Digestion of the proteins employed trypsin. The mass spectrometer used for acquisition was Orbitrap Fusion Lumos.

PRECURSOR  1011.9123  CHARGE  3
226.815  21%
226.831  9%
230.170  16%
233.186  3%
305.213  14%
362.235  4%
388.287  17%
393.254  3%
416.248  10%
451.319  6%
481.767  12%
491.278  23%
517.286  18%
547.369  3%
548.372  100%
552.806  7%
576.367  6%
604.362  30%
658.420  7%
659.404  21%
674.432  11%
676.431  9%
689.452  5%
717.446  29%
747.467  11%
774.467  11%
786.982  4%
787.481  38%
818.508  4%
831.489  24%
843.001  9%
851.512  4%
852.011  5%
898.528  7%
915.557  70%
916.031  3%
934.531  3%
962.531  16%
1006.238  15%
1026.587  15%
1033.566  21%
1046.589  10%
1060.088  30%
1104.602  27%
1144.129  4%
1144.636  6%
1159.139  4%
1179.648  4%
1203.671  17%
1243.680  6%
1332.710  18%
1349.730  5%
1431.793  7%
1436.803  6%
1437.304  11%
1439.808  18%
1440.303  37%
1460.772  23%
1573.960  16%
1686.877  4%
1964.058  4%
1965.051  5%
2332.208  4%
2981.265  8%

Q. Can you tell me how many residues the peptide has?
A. A total of 21 residues.

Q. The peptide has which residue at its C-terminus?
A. Lysine, written K.

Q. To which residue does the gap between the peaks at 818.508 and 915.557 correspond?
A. The gap is 97.049, which matches proline (P), residue mass 97.053.

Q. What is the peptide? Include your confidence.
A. [TMTpro]-GEILGGMAAVEQPEK[TMTpro]PAAQPK[TMTpro]
ID confidence: very high

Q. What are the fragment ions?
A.
y1 +K[TMTpro]: 451.32
y2 +P: 548.37
y3 +Q: 676.43
y4 +A: 747.47
y5 +A: 818.51
y6 +P: 915.56
y7^2 +K[TMTpro]: 674.43
y9 +PE: 1573.96
y9^2: 787.48
y10^2 +Q: 851.51
y11^2 +E: 916.03
y17^2: 1159.14
b1 +[TMTpro]-G: 362.24
b2 +E: 491.28
b3 +I: 604.36
b4 +L: 717.45
b5 +G: 774.47
b6 +G: 831.49
b7 +M: 962.53
b8 +A: 1033.57
b9 +A: 1104.60
b10 +V: 1203.67
b11 +E: 1332.71
b12 +Q: 1460.77
b14 +PE: 1686.88
b15^2 +K[TMTpro]: 1060.09
b17^2 +PA: 1144.13
b18^2 +A: 1179.65
b19^2 +Q: 1243.68
y3-H2O: 658.42
y3-NH3: 659.40
y6-NH3: 898.53
y10-NH3^2: 843.00
a3: 576.37
a4: 689.45
a7: 934.53
prec-NH3^3: 1006.24
intact tag: 305.21
y10^2+i: 852.01
b17^2+i: 1144.64

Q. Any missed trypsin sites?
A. No missed sites.

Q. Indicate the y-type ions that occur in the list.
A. y1, y2, y3, y4, y5, y6, y7, y9, y10, y11 and y17.

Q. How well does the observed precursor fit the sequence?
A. With a calculated m/z of 1011.9123, the error comes to 0.0 ppm.

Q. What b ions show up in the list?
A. b1, b2, b3, b4, b5, b6, b7, b8, b9, b10, b11, b12, b14, b15, b17, b18 and b19.